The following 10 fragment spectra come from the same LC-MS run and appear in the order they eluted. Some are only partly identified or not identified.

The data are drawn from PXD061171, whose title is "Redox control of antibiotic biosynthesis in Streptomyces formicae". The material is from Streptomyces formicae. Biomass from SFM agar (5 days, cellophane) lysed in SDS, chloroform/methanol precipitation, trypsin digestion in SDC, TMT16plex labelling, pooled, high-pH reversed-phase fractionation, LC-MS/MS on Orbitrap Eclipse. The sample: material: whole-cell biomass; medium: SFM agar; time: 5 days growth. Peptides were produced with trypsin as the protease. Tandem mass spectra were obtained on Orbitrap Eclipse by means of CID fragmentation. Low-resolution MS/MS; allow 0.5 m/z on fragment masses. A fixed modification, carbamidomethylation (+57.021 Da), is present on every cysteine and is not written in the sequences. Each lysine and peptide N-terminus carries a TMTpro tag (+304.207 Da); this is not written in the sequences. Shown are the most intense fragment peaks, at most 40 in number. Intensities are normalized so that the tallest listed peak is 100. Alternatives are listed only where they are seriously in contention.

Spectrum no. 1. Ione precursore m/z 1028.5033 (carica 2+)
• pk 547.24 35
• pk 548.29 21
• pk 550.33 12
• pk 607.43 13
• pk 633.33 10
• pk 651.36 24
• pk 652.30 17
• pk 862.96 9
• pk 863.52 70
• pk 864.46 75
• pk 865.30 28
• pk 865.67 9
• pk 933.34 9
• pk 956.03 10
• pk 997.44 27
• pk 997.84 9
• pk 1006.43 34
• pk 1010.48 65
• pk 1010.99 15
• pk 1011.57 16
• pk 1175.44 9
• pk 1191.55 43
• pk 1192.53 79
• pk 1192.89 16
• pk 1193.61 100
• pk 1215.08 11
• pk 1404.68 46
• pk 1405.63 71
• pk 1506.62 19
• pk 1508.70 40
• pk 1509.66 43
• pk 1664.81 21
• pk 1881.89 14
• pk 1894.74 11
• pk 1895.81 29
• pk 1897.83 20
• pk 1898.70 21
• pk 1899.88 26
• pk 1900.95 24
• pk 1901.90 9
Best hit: SGTTPDGNGTLSDATAER with an M+2 precursor
Probability correct: 0.55
Could also be: SGTTPDGN(deam)GTLSDATAER with an M+1 precursor (0.35)
The 1 Da shift has two readings: isotope or deamidation.
Peak identities under the best match: 547.24 [y5]; 550.33 [b3]; 633.33 [b4-H2O]; 651.36 [b4]; 863.52 [b6]; 1006.43 [a8]; 1191.55 [y12]; 1192.53 [b10]

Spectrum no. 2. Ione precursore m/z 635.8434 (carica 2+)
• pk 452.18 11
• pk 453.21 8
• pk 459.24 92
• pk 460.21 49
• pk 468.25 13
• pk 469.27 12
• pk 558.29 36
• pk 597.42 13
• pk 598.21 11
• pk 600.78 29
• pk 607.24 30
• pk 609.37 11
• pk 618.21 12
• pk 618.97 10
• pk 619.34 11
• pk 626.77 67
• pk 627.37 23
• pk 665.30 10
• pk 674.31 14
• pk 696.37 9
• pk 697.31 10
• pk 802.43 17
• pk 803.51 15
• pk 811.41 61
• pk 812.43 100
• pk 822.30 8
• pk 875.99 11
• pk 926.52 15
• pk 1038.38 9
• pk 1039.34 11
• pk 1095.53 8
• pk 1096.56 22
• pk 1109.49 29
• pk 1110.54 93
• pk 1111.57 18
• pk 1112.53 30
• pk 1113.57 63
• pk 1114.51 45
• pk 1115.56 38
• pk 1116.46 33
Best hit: YEVDNLGR with an M+1 precursor
Probability correct: 0.98
Modified residues: only the fixed ones | Chemical formula: C49[13C]7H89N13[15N]2O18 | Monoisotopic mass: 1268.6686 Da | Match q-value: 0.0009
Peak identities: 459.24 [y4]; 468.25 [b1]; 597.42 [b2]; 626.77 [prec-H2O++]; 696.37 [b3]; 802.43 [y7]; 811.41 [b4]; 1095.53 [b7]

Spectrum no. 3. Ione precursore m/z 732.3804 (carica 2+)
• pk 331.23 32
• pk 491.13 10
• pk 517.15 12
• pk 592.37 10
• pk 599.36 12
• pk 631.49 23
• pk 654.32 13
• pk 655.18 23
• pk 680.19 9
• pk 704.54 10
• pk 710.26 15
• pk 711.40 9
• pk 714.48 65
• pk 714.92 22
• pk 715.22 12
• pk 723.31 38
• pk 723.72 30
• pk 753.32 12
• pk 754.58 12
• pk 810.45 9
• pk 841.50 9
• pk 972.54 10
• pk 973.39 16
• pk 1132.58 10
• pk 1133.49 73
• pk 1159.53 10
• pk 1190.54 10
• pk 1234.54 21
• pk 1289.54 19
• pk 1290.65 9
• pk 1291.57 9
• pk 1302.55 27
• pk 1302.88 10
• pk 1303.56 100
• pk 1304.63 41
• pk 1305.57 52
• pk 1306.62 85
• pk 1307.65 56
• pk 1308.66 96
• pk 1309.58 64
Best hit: GEYVSYEGVR with an M+1 precursor
Probability correct: 0.45
Peak identities: 331.23 [y3]; 491.13 [b2]; 654.32 [b3]; 710.26 [y6]; 723.31 [prec-H2O++]; 723.72 [prec-NH3++]; 753.32 [b4]; 972.54 [y8]; 1132.58 [b7]

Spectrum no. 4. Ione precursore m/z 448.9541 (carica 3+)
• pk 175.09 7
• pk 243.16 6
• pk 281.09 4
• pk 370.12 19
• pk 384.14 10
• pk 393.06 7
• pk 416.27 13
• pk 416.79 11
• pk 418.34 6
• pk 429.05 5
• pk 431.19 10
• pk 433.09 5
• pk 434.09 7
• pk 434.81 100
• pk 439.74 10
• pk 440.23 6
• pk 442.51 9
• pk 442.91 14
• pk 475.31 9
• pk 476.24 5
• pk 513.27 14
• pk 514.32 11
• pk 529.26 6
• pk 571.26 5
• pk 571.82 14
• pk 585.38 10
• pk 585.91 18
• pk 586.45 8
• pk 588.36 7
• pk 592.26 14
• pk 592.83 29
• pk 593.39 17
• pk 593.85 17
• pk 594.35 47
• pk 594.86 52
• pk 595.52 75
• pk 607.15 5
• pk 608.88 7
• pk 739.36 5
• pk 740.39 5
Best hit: LGISRPQLR with an M+1 precursor
Probability correct: 0.98
Modified residues: only the fixed ones | Chemical formula: C53[13C]7H107N17[15N]2O15 | Monoisotopic mass: 1342.8370 Da | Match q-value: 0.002
Peak identities: 175.09 [y1]; 416.27 [y3]; 418.34 [b1]; 434.81 [y7++]; 442.91 [prec-H2O+++]; 475.31 [b2]; 513.27 [y4]; 585.38 [b8++]; 588.36 [b3]; 739.36 [y6-NH3]

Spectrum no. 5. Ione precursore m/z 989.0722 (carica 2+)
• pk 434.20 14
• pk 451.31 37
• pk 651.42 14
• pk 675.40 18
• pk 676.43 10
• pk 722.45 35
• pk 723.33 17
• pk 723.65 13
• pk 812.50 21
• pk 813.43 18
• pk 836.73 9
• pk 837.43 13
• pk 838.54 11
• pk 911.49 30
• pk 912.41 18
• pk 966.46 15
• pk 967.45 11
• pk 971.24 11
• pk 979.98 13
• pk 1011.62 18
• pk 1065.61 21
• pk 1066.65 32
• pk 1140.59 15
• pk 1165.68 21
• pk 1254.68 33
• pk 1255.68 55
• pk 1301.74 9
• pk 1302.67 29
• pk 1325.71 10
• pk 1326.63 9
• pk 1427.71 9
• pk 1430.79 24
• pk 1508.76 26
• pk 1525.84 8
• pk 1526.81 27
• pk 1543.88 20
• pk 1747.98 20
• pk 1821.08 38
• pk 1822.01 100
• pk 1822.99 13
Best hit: ELGAHVVEDATVK with an M+1 precursor
Probability correct: 0.99
Modified residues: only the fixed ones | Chemical formula: C75[13C]14H148N18[15N]4O27 | Monoisotopic mass: 1975.1235 Da | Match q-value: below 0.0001
Peak identities: 434.20 [b1]; 451.31 [y1]; 651.42 [y3]; 675.40 [b4]; 676.43 [b4 13C]; 722.45 [y4]; 723.33 [y4 13C]; 812.50 [b5]; 837.43 [y5]; 911.49 [b6]; 912.41 [b6 13C]; 966.46 [y6]; 967.45 [y6 13C]; 1065.61 [y7]; 1254.68 [b9]; 1301.74 [y9]; 1325.71 [b10]; 1326.63 [b10 13C]; 1525.84 [b12]

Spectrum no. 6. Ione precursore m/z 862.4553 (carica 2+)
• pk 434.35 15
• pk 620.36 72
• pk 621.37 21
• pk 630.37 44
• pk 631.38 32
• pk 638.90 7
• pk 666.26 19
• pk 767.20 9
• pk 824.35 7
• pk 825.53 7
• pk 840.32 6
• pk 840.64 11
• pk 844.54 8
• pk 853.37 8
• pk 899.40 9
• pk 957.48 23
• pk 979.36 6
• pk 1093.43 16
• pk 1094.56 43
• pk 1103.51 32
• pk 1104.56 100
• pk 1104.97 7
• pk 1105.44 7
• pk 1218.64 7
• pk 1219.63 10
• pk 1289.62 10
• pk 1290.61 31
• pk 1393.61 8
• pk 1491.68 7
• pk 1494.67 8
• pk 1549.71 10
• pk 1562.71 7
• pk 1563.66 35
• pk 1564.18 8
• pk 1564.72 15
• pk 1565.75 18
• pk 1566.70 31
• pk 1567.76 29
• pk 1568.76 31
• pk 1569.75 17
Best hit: EADFGPGDVTVVGR with an M+1 precursor
Probability correct: 0.99
Modified residues: only the fixed ones | Chemical formula: C69[13C]7H120N18[15N]2O25 | Monoisotopic mass: 1721.8909 Da | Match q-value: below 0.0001
Peak identities: 434.35 [b1]; 620.36 [b3]; 621.37 [b3 13C]; 630.37 [y6]; 767.20 [b4]; 824.35 [b5]; 899.40 [y9]; 1093.43 [b8]; 1103.51 [y11]; 1218.64 [y12]; 1289.62 [y13]; 1491.68 [b12]

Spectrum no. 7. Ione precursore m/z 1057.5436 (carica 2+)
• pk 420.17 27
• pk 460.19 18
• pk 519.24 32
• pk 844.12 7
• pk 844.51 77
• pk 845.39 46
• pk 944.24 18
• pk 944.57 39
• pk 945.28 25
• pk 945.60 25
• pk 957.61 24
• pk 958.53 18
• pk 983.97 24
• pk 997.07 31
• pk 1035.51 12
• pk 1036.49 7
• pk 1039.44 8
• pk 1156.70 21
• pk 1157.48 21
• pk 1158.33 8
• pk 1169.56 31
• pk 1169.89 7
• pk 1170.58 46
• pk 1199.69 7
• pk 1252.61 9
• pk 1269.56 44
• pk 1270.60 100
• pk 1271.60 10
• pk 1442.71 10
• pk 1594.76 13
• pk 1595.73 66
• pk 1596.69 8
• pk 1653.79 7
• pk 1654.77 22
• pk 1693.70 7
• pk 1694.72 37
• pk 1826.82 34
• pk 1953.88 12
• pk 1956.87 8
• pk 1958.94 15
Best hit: DVPLDLPDGGGTPDGDLR with an M+1 precursor
Probability correct: 0.90
Modified residues: only the fixed ones | Chemical formula: C84[13C]7H146N22[15N]2O33 | Monoisotopic mass: 2112.0660 Da | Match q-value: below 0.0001
Peak identities: 420.17 [b1]; 460.19 [y4]; 519.24 [b2]; 844.51 [b5]; 845.39 [b5 13C]; 944.57 [y10]; 957.61 [b6]; 958.53 [b6 13C]; 1169.56 [b8]; 1252.61 [y13-NH3]; 1269.56 [y13]; 1594.76 [y16]; 1653.79 [b14]; 1693.70 [y17]

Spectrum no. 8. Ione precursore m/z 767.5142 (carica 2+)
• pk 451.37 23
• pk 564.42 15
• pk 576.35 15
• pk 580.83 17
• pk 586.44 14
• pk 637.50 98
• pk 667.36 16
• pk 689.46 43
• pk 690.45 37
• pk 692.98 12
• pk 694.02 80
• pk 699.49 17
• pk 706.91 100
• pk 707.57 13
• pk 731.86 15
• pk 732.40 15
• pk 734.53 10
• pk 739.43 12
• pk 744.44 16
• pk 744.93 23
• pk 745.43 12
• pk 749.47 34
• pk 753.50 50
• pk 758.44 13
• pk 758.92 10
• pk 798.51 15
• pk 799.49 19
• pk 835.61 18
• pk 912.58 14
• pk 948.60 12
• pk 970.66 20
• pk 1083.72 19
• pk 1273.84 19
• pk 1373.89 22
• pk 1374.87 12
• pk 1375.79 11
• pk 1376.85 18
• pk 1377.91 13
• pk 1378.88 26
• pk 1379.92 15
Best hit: PALLTAVLK
Probability correct: 0.85
Modified residues: only the fixed ones | Chemical formula: C60[13C]14H130N12[15N]4O17 | Monoisotopic mass: 1533.0151 Da | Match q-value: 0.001
Peak identities: 451.37 [y1]; 564.42 [y2]; 586.44 [b3]; 699.49 [b4]; 734.53 [y4]; 758.44 [prec-H2O++]; 835.61 [y5]; 948.60 [y6]; 970.66 [b7]; 1083.72 [b8]

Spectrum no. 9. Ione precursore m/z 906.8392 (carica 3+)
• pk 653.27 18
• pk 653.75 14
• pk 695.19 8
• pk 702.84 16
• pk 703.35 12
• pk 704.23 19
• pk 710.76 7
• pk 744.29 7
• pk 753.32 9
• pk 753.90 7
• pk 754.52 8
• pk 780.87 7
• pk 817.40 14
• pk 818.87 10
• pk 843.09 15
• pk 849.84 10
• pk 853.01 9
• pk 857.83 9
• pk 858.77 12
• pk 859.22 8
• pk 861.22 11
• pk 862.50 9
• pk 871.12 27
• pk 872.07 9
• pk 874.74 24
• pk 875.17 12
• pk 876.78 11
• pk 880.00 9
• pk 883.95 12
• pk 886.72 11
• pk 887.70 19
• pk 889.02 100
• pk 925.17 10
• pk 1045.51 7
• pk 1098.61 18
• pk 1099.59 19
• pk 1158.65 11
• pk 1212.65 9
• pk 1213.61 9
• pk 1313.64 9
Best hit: IQLVGDDIFVTNPAIITEAIDR with an M+1 precursor
Probability correct: 0.90
Modified residues: only the fixed ones | Chemical formula: C116[13C]7H202N28[15N]2O38 | Monoisotopic mass: 2716.4972 Da | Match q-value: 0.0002
Peak identities: 704.23 [y6]; 744.29 [b11-H2O++]; 753.32 [b11++]; 780.87 [y14++]; 817.40 [y7]; 859.22 [b13++]; 1045.51 [b7]; 1098.61 [y10]; 1158.65 [b8]; 1212.65 [y11]; 1313.64 [y12]

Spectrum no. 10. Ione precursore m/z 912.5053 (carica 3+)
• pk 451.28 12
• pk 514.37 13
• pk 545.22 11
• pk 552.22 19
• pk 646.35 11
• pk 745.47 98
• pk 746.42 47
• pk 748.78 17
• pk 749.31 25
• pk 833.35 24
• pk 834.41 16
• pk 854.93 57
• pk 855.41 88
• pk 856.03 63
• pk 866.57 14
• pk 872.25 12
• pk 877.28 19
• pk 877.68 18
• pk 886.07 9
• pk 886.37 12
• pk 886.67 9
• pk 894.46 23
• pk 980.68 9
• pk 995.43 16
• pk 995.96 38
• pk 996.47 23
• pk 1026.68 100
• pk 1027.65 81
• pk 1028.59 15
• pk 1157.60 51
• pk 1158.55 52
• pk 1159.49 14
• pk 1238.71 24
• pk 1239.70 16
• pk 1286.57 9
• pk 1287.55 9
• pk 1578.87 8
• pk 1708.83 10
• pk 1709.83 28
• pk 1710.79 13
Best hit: EVLVPALPDPLEPVQEWLTER with an M+1 precursor
Probability correct: 0.90
Modified residues: only the fixed ones | Chemical formula: C120[13C]7H201N27[15N]2O37 | Monoisotopic mass: 2733.4914 Da | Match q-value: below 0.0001
Peak identities: 646.35 [b3]; 745.47 [b4]; 746.42 [b4 13C]; 749.31 [y12++]; 833.35 [y6]; 834.41 [y6 13C]; 855.41 [y14++]; 995.96 [y17++]; 1026.68 [b7]; 1027.65 [b7 13C]; 1157.60 [y9]; 1238.71 [b9]; 1239.70 [b9 13C]; 1286.57 [y10]; 1287.55 [y10 13C]; 1708.83 [y14]